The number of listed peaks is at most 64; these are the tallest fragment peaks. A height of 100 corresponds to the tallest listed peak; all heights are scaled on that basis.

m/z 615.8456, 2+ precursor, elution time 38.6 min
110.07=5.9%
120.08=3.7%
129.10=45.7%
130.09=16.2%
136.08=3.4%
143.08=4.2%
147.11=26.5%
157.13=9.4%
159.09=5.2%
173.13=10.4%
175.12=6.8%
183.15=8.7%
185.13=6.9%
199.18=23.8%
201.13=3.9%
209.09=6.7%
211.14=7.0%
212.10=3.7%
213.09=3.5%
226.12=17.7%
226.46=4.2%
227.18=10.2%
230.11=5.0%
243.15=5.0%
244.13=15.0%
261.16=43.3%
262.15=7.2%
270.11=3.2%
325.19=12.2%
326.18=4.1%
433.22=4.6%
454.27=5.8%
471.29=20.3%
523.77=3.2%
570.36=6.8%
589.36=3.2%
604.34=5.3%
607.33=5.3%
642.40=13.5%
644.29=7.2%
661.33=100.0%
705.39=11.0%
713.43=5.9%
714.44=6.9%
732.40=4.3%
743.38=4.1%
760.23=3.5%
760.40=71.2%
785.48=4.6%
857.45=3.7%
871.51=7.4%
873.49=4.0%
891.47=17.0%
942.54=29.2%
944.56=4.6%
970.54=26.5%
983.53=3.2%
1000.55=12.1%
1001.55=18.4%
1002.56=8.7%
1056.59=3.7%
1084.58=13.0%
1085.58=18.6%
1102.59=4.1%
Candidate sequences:
#1 RFELDVPLNK	0.99
Molecular formula: C56H91N15O16
Calculated mass: 1229.6768 Da
Matched intensity: 61%
Backbone bonds with an ion: 6 of 9
Precursor neutral mass: 1229.677 Da
Fragment ions:
y1	147.11
y2	261.16
y4	471.29
y5	570.36
b3	433.22
b5	661.33
b6	760.40
b7	857.45
b8	970.54
b9	1084.58
y1-H2O	129.10
y1-NH3	130.09
y2-H2O	243.15
y2-NH3	244.13
y4-NH3	454.27
a6	732.40
a8	942.54
a9	1056.59
parent-NH3²⁺	607.33
internal PL-CO	183.15
internal PL	211.14
internal PLN	325.19
imm. F	120.08

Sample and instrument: Protease: trypsin. Acquired with HCD fragmentation.